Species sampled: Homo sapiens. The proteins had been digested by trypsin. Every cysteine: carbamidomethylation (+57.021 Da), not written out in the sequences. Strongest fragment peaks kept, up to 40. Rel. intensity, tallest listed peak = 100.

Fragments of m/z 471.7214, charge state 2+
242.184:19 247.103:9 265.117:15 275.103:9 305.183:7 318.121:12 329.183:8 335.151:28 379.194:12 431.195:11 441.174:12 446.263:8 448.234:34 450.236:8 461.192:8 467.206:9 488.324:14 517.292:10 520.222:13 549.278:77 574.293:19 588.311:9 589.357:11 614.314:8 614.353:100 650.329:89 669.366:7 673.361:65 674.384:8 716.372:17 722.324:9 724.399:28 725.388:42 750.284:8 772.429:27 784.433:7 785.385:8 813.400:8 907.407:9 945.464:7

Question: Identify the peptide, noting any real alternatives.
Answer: EYTTICR (0.99)

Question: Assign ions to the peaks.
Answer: 265.117 a2; 275.103 b2-H2O; 318.121 y2-NH3; 335.151 y2; 448.234 y3; 549.278 y4; 650.329 y5; 813.400 y6